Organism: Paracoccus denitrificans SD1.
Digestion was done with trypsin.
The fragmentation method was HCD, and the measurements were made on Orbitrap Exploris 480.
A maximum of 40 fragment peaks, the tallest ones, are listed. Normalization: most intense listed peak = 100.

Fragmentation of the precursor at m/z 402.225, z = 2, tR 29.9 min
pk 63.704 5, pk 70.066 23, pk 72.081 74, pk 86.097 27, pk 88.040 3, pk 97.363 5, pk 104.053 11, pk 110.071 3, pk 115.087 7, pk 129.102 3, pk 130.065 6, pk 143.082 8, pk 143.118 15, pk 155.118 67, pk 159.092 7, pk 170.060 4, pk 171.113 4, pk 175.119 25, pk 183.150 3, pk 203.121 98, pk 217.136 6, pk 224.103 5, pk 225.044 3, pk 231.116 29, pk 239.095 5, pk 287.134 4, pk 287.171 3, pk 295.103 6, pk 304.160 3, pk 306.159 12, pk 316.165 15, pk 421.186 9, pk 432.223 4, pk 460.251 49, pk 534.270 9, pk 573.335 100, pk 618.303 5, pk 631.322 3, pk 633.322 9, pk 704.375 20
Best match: VMLGVER
How sure: 98%
Modified residues: none; Elemental formula: C34H62N10O10S; Intensity explained: 66%; Cleavages seen: 5 of 6; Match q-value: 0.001; Neutral mass: 802.435 Da; Order not fixed by the main ion series: G4-V5
Marked peaks: immonium V (72.081); immonium L/I (86.097); immonium M (104.053); int(LG-CO) (143.118); int(LG) (171.113); y1 (175.119); a2 (203.121); b2 (231.116); y2-NH3 (287.134); y5++ (287.171); y2 (304.160); y4 (460.251); y5 (573.335); y6 (704.375)